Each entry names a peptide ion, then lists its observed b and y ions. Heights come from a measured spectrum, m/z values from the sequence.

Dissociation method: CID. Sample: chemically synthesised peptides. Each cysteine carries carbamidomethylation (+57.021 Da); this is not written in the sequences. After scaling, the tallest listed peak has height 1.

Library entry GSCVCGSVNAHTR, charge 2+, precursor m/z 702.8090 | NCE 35
276.167/0.148 <y2>
305.091/0.093 <b3>
349.191/0.007 <y6++>
404.160/0.074 <b4>
413.226/0.246 <y3>
421.217/0.013 <y8++>
484.263/0.260 <y4>
501.233/0.173 <y9++>
550.767/0.087 <y10++>
564.190/0.238 <b5>
565.229/0.105 <b11++>
598.306/0.586 <y5>
615.753/0.341 <b12++>
621.212/0.136 <b6>
630.782/0.536 <y11++>
674.298/0.255 <y12++>
697.374/0.155 <y6>
784.406/0.176 <y7>
807.312/0.031 <b8>
841.427/0.897 <y8>
921.355/0.054 <b9>
992.392/0.049 <b10>
1001.458/1.000 <y9>
1100.527/0.151 <y10>
1129.451/0.278 <b11>
1230.499/0.100 <b12>
1260.557/0.014 <y11>

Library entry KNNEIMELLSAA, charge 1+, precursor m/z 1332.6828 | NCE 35
474.292/0.001 <y5>
486.231/0.010 <b4>
599.315/0.052 <b5>
603.335/0.002 <y6>
730.355/0.065 <b6>
734.375/0.002 <y7>
847.459/0.002 <y8>
859.398/0.104 <b7>
972.482/0.290 <b8>
976.502/0.003 <y9>
1085.566/0.781 <b9>
1090.545/0.002 <y10>
1172.598/0.451 <b10>
1204.588/0.002 <y11>
1243.635/1.000 <b11>

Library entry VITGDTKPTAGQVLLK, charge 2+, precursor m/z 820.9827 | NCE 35
260.197/0.023 <y2>
314.207/0.019 <b3>
371.229/0.007 <b4>
373.281/0.047 <y3>
415.261/0.003 <y8++>
457.253/0.009 <b9++>
463.787/0.013 <y9++>
472.349/0.027 <y4>
486.256/0.071 <b5>
527.835/0.019 <y10++>
578.358/0.039 <y11++>
585.312/0.038 <b12++>
587.304/0.104 <b6>
600.408/0.011 <y5>
634.846/0.088 <b13++>
635.872/0.029 <y12++>
657.429/0.065 <y6>
664.383/0.067 <y13++>
715.398/0.655 <b7>
728.466/0.040 <y7>
771.448/0.038 <y15++>
812.451/0.144 <b8>
829.514/0.024 <y8>
913.499/0.013 <b9>
926.567/1.000 <y9>
984.536/0.032 <b10>
1041.557/0.012 <b11>
1054.662/0.131 <y10>
1155.710/0.193 <y11>
1169.616/0.064 <b12>
1268.684/0.056 <b13>
1270.737/0.036 <y12>
1327.758/0.039 <y13>
1381.769/0.064 <b14>
1428.806/0.066 <y14>
1494.853/0.039 <b15>
1541.890/0.001 <y15>

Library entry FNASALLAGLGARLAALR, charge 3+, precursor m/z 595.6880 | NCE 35
175.119/0.008 <y1>
180.124/0.001 <y3++>
262.119/0.154 <b2>
272.184/0.003 <y5++>
288.203/0.014 <y2>
333.156/0.058 <b3>
350.235/0.010 <y6++>
359.240/0.012 <y3>
385.753/0.035 <y7++>
414.264/0.059 <y8++>
420.188/0.020 <b4>
430.277/0.021 <y4>
470.806/0.020 <y9++>
491.225/0.032 <b5>
499.317/0.182 <y10++>
534.835/0.276 <y11++>
543.361/0.025 <y5>
591.378/0.061 <y12++>
604.309/0.011 <b6>
621.851/0.025 <b13++>
647.919/0.393 <y13++>
678.393/0.021 <b14++>
683.438/0.357 <y14++>
699.462/0.022 <y6>
713.912/0.011 <b15++>
717.393/0.031 <b7>
726.954/0.579 <y15++>
749.430/0.008 <b16++>
762.473/1.000 <y16++>
770.500/0.015 <y7>
788.430/0.066 <b8>
805.972/0.006 <b17++>
819.494/0.112 <y17++>
827.521/0.007 <y8>
845.452/0.009 <b9>
940.605/0.002 <y9>
958.536/0.013 <b10>
997.627/0.003 <y10>
1015.557/0.008 <b11>
1068.664/0.001 <y11>
1086.594/0.002 <b12>
1355.779/0.001 <b14>

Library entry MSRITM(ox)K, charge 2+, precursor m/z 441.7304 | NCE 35
147.113/0.264 <y1>
219.080/0.062 <b2>
294.148/0.495 <y2>
295.160/0.081 <b5++>
332.694/0.087 <y5++>
368.678/0.184 <b6++>
375.181/0.166 <b3>
376.210/0.303 <y6++>
395.196/0.220 <y3>
488.265/0.208 <b4>
508.280/0.111 <y4>
589.313/0.651 <b5>
664.381/0.083 <y5>
736.348/1.000 <b6>
751.413/0.280 <y6>

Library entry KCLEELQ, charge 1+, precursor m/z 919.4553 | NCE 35
260.160/0.004 <y2>
289.133/0.011 <b2>
389.203/0.007 <y3>
402.217/0.034 <b3>
518.246/0.009 <y4>
531.260/0.078 <b4>
631.330/0.032 <y5>
660.302/0.180 <b5>
773.386/1.000 <b6>
791.360/0.097 <y6>

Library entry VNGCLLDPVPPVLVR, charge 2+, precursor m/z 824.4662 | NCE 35
271.140/0.012 <b3>
274.187/0.018 <y2>
387.271/0.131 <y3>
390.261/0.010 <y7++>
431.171/0.018 <b4>
486.340/0.047 <y4>
496.300/0.017 <y9++>
544.255/0.043 <b5>
583.393/0.042 <y5>
609.384/0.026 <y11++>
657.339/0.184 <b6>
680.445/0.987 <y6>
689.400/0.085 <y12++>
717.911/0.111 <y13++>
772.366/0.449 <b7>
779.514/0.103 <y7>
869.419/0.016 <b8>
876.567/1.000 <y8>
968.487/0.664 <b9>
991.594/0.604 <y9>
1065.540/0.051 <b10>
1104.678/0.213 <y10>
1162.593/0.016 <b11>
1217.762/0.042 <y11>
1261.661/0.118 <b12>
1374.745/0.017 <b13>
1434.814/0.023 <y13>
1473.813/0.088 <b14>

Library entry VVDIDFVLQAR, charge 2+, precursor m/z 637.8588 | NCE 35
199.144/0.108 <b2>
246.156/0.255 <y2>
314.171/0.379 <b3>
367.221/0.001 <y6++>
374.215/0.675 <y3>
424.735/0.076 <y7++>
427.255/0.220 <b4>
481.277/0.018 <y8++>
487.299/0.879 <y4>
538.790/0.052 <y9++>
542.282/0.310 <b5>
586.367/0.412 <y5>
588.325/0.057 <y10++>
689.350/0.298 <b6>
733.436/0.470 <y6>
788.419/0.528 <b7>
848.462/1.000 <y7>
901.503/0.431 <b8>
961.547/0.229 <y8>
1029.562/0.284 <b9>
1076.573/0.847 <y9>
1100.599/0.150 <b10>
1175.642/0.011 <y10>

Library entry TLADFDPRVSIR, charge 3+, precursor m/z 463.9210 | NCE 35
175.119/0.007 <y1>
188.121/0.016 <y3++>
215.139/0.106 <b2>
237.655/0.002 <y4++>
286.176/0.024 <b3>
288.203/0.006 <y2>
315.706/0.001 <y5++>
364.232/0.829 <y6++>
375.235/0.004 <y3>
401.203/0.021 <b4>
458.730/0.031 <b8++>
474.303/0.004 <y4>
495.280/0.035 <y8++>
508.264/0.020 <b9++>
548.271/0.009 <b5>
551.780/0.013 <b10++>
552.793/0.081 <y9++>
588.312/1.000 <y10++>
608.322/0.006 <b11++>
630.405/0.009 <y5>
644.854/0.015 <y11++>
663.298/0.334 <b6>
727.457/0.004 <y6>
760.351/0.017 <b7>
842.484/0.003 <y7>
989.553/0.001 <y8>

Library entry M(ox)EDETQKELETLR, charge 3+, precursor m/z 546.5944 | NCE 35
175.119/0.028 <y1>
195.129/0.034 <y3++>
277.085/0.066 <b2>
288.203/0.036 <y2>
316.192/0.023 <y5++>
380.714/0.011 <y6++>
389.251/0.209 <y3>
392.112/0.048 <b3>
439.682/0.014 <b7++>
444.761/0.141 <y7++>
504.203/0.314 <b8++>
508.790/0.107 <y8++>
518.293/0.581 <y4>
521.155/0.068 <b4>
559.314/0.199 <y9++>
560.745/0.079 <b9++>
622.202/0.028 <b5>
623.836/0.230 <y10++>
625.266/0.057 <b10++>
631.377/0.249 <y5>
681.349/1.000 <y11++>
732.332/0.041 <b12++>
745.870/0.219 <y12++>
760.420/0.134 <y6>
878.356/0.033 <b7>
888.515/0.022 <y7>
1007.399/0.038 <b8>
1016.573/0.002 <y8>
1120.483/0.004 <b9>